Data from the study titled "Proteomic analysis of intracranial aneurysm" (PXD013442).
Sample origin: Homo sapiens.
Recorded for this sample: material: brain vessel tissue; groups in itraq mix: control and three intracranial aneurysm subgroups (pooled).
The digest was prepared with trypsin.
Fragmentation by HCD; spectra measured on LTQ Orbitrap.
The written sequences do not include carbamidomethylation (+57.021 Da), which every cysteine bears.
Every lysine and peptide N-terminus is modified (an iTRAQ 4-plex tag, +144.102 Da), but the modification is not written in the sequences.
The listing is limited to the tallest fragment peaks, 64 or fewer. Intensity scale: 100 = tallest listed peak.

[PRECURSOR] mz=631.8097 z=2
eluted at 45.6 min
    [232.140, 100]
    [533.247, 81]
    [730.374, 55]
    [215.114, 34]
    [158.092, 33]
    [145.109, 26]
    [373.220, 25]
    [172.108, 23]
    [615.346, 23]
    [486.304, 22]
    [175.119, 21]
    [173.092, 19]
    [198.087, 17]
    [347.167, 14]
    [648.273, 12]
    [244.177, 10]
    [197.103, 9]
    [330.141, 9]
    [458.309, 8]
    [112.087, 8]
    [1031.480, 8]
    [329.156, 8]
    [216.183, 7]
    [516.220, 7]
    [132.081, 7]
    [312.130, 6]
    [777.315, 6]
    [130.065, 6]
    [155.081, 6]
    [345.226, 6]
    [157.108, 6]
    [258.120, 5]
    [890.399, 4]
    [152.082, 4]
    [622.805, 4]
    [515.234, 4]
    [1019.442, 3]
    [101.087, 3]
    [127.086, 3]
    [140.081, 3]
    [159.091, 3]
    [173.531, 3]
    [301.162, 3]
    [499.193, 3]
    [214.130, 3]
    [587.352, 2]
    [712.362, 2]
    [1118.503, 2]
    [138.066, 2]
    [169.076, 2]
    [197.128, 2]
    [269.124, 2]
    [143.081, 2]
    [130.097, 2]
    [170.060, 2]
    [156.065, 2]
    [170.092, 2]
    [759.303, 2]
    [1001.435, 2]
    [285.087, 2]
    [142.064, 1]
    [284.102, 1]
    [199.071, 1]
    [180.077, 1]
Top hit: VELEDWN[+0.9840]GR 99%
PTMs: deamidation on N7 | Calculated mass: 1261.6061 Da | Explained intensity: 79% | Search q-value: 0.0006 | Species: Homo sapiens | Precursor neutral mass: 1261.605 Da | Stretches of unproven order: none
Fragment matches:
    [232.140, 100] (y2)
    [533.247, 81] (y4)
    [730.374, 55] (b5)
    [215.114, 34] (y2-NH3)
    [158.092, 33] (y1-NH3)
    [145.109, 26] (cleaved tag)
    [373.220, 25] (b2)
    [172.108, 23] (n/a)
    [615.346, 23] (b4)
    [486.304, 22] (b3)
    [175.119, 21] (y1)
    [173.092, 19] (n/a)
    [198.087, 17] (n/a)
    [347.167, 14] (y3)
    [648.273, 12] (y5)
    [244.177, 10] (b1)
    [197.103, 9] (n/a)
    [330.141, 9] (y3-NH3)
    [458.309, 8] (a3)
    [112.087, 8] (imm. R-NH3)
    [1031.480, 8] (b7)
    [329.156, 8] (y3-H2O)
    [216.183, 7] (a1)
    [516.220, 7] (y4-NH3)
    [132.081, 7] (n/a)
    [312.130, 6] (n/a)
    [777.315, 6] (y6)
    [130.065, 6] (n/a)
    [155.081, 6] (n/a)
    [345.226, 6] (a2)
    [157.108, 6] (y1-H2O)
    [258.120, 5] (n/a)
    [890.399, 4] (y7)
    [152.082, 4] (n/a)
    [622.805, 4] (p-H2O^2+)
    [515.234, 4] (y4-H2O)
    [1019.442, 3] (y8)
    [101.087, 3] (n/a)
    [127.086, 3] (n/a)
    [140.081, 3] (n/a)
    [159.091, 3] (imm. W)
    [173.531, 3] (n/a)
    [301.162, 3] (n/a)
    [499.193, 3] (n/a)
    [214.130, 3] (y2-H2O)
    [587.352, 2] (a4)
    [712.362, 2] (b5-H2O)
    [1118.503, 2] (n/a)
    [138.066, 2] (n/a)
    [169.076, 2] (n/a)
    [197.128, 2] (n/a)
    [269.124, 2] (n/a)
    [143.081, 2] (n/a)
    [130.097, 2] (n/a)
    [170.060, 2] (n/a)
    [156.065, 2] (n/a)
    [170.092, 2] (n/a)
    [759.303, 2] (y6-H2O)
    [1001.435, 2] (y8-H2O)
    [285.087, 2] (n/a)
    [142.064, 1] (n/a)
    [284.102, 1] (n/a)
    [199.071, 1] (n/a)
    [180.077, 1] (n/a)